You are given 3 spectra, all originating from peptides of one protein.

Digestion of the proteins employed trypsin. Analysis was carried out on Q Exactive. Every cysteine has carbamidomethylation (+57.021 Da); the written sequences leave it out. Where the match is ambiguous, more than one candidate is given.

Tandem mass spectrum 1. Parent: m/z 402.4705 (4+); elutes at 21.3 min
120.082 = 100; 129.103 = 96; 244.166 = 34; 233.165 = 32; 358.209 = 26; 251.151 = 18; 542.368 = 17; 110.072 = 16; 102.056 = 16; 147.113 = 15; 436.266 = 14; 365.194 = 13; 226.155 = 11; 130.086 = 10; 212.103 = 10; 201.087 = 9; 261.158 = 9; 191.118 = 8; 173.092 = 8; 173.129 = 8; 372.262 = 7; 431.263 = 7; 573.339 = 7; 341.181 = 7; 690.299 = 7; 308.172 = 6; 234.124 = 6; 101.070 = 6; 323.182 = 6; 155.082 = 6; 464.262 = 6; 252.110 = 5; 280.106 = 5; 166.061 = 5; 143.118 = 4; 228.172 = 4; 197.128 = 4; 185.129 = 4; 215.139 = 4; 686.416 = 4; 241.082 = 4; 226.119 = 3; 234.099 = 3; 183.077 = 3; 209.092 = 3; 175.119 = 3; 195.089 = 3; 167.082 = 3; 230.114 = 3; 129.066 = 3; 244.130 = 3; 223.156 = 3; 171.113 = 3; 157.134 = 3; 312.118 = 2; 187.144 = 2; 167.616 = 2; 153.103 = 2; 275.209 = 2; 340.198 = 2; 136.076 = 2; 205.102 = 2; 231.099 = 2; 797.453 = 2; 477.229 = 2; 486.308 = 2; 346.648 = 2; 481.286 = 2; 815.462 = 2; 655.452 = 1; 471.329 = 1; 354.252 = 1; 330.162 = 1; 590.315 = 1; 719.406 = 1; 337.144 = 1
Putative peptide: LHGGVQEAELSKPNK [99%]
Fragment matches:
- y(1), 147.113
- y(2), 261.158
- y(3), 358.209
- y(4), 486.308
- y(5), 573.339
- y(6), 686.416
- y(7), 815.462
- b(2), 251.151
- b(3), 308.172
- b(4), 365.194
- b(5), 464.262
- y(1)-H2O, 129.103
- y(1)-NH3, 130.086
- y(2)-NH3, 244.130
- y(3)-H2O, 340.198
- y(3)-NH3, 341.181
- y(7)-H2O, 797.453
- a(2), 223.156
- a(5), 436.266
- internal HGG, 252.110
- imm(Q), 101.070
- imm(E), 102.056
- imm(H), 110.072
Another precursor seems to contribute: FIAVKPK (2+, m/z 401.76): y(2) 244.166, y(3) 372.262, b(4) 431.263, y(4) 471.329, y(5) 542.368, y(6) 655.452

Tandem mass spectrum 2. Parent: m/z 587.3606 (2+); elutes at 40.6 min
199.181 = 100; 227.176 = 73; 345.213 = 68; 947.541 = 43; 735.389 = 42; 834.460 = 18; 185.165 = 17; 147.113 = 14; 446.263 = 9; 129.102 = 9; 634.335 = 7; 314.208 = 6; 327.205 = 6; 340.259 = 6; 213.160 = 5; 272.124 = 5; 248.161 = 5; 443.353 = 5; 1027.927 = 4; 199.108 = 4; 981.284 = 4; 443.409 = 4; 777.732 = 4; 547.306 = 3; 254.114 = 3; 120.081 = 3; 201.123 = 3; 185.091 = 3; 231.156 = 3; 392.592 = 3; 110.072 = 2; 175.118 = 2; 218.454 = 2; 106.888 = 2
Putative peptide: LILVTSTTPTK [99%]
Fragment matches:
- y(1), 147.113
- y(2), 248.161
- y(3), 345.213
- y(4), 446.263
- y(5), 547.306
- y(6), 634.335
- y(7), 735.389
- y(8), 834.460
- y(9), 947.541
- b(2), 227.176
- b(3), 340.259
- y(1)-H2O, 129.102
- y(3)-H2O, 327.205
- a(2), 199.181
- internal LV-CO, 185.165
- internal TP, 199.108
- internal VT, 201.123
- internal LV, 213.160
- internal LVT, 314.208

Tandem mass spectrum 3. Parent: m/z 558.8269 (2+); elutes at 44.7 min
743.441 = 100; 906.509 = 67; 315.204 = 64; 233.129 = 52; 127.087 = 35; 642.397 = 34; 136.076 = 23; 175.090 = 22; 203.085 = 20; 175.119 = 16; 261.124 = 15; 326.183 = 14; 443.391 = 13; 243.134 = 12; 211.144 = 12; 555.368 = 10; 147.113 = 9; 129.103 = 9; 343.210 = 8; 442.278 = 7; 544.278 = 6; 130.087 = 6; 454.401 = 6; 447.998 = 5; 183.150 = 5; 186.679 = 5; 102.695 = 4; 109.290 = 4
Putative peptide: IPYTSIVPAR [99%]
Fragment matches:
- y(1), 175.119
- y(3), 343.210
- y(4), 442.278
- y(5), 555.368
- y(6), 642.397
- y(7), 743.441
- y(8), 906.509
- b(2), 211.144
- y(3)-NH3, 326.183
- b(5)-H2O, 544.278
- a(2), 183.150
- internal PY-CO, 233.129
- internal PY, 261.124
- imm(Y), 136.076

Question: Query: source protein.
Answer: Formate--tetrahydrofolate ligase (fhs, A0AA87TF99, Treponema medium).

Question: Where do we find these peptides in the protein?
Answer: IPYTSIVPAR (40-49), LILVTSTTPTK (55-65), LHGGVQEAELSKPNK (334-348).

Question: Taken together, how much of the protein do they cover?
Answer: 6% (36 of 554 residues).